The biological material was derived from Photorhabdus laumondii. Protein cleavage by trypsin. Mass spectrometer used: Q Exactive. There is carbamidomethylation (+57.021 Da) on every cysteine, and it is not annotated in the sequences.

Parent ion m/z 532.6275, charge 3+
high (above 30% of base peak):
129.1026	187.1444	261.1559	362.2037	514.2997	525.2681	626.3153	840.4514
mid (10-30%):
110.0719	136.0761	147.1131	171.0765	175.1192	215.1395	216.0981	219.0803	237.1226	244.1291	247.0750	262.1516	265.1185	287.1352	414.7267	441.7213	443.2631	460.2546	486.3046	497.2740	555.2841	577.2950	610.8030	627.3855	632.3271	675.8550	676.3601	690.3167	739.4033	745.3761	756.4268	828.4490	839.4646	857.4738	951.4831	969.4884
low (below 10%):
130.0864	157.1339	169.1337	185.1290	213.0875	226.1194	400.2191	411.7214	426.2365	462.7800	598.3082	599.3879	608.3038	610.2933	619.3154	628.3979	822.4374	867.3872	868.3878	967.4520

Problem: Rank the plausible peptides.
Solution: KVSQALETLTYTNK - 99%

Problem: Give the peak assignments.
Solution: y1+ (147.11) | y2+ (261.16) | y3+ (362.20) | y4+ (525.27) | y5+ (626.32) | y6+ (739.40) | y7+ (840.45) | y8+ (969.49) | b4+ (443.26) | b5+ (514.30) | b6+ (627.39) | b7+ (756.43) | b8+ (857.47) | y1-H2O+ (129.10) | y1-NH3+ (130.09) | y2-NH3+ (244.13) | y5-H2O+ (608.30) | y7-H2O+ (822.44) | y7-H2O++ (411.72) | y8-H2O+ (951.48) | y11-H2O++ (632.33) | y12-H2O++ (675.86) | b4-NH3+ (426.24) | b5-NH3+ (497.27) | b8-H2O+ (839.46) | a5+ (486.30) | a6+ (599.39) | int. AL-CO (157.13) | int. AL (185.13) | int. TL-CO (187.14) | int. TL (215.14) | int. SQ (216.10) | int. TY-CO (237.12) | int. TY (265.12) | int. SQA (287.14) | int. SQAL (400.22) | immonium Y (136.08) | b6+ M+1 (628.40) | y12-H2O++ M+1 (676.36)